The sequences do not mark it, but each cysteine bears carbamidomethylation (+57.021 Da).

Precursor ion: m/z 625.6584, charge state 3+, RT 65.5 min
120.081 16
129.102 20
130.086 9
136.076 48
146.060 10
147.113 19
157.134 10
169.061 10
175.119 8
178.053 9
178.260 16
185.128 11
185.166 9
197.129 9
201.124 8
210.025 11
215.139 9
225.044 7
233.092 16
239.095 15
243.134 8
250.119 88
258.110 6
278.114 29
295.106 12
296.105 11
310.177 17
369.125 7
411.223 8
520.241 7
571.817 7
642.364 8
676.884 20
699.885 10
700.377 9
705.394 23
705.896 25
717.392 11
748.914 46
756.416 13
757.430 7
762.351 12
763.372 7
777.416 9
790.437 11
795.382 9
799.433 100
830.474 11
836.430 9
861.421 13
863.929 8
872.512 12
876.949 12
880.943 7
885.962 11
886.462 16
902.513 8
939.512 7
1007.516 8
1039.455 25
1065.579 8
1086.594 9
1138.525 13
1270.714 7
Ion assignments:
- 120.081: imm. F
- 129.102: y1-H2O
- 130.086: y1-NH3
- 136.076: imm. Y
- 147.113: y1
- 250.119: a2
- 278.114: b2
- 310.177: y2
- 411.223: y3
- 571.817: y9(2+)
- 676.884: y11(2+)
- 705.394: y12(2+)
- 705.896: y12(2+) isotope
- 748.914: y13(2+)
- 790.437: y14-H2O(2+)
- 799.433: y14(2+)
What it could be:
* NYTSGPLLDRVFTTYK	confident, 99%
Formula: C86H131N21O26
Monoisotopic mass: 1873.9574 Da
Matched intensity: 50%
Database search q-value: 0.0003
Source protein: Inositol oxygenase (Miox, Q9QXN5)
Protein positions: 30-45
Observed mass: 1873.953 Da
Stretches of unproven order: N1-Y2, P6-L7, L8-T13

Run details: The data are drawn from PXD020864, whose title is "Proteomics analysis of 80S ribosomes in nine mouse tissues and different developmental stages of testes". Origin (species): Mus musculus. Proteolysis: trypsin. Spectra were recorded on Orbitrap Fusion Lumos using HCD fragmentation.